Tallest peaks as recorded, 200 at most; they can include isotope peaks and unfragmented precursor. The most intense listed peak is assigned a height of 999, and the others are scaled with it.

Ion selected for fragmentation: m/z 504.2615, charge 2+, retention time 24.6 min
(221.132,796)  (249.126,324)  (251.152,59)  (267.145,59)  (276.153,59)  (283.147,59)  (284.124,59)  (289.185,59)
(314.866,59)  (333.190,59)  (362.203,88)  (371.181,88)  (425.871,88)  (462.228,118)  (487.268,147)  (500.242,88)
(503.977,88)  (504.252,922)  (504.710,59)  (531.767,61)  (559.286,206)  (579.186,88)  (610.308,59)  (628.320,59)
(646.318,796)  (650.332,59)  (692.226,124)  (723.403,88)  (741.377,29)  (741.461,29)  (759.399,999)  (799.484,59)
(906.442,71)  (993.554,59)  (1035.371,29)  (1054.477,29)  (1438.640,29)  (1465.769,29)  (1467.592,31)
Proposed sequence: TFISPWEK (very high)
Elemental formula: C49H70N10O13
Mass error: -3.9 ppm
Backbone bonds with an ion: 5 of 7
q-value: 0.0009
Protein's organism: Dicentrarchus labrax
Measured neutral mass: 1006.508 Da
Order taken from the database: T1-F2, E7-K8
Fragment matches:
ion	m/z
a2	221.132
b2	249.126
y2	276.153
b3	362.203
y3	462.228
y4	559.286
y5-H2O	628.320
y5	646.318
y6-H2O	741.377
y6	759.399

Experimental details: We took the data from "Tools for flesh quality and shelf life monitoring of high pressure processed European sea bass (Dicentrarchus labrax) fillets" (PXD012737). The sample is from Dicentrarchus labrax. The study tests how high pressure processing (600 MPa, 25 °C, 5 min) affects the quality and shelf life of European sea bass fillets stored at 2 °C, compared with unprocessed control fillets. Label-free SWATH-MS proteomics was run on pooled myofibrillar and sarcoplasmic protein extracts from control and processed fillets after short-term and long-term storage. Recorded for this sample: run type: pooled QC. Proteolytic enzyme: trypsin. Which instrument? TripleTOF 5600.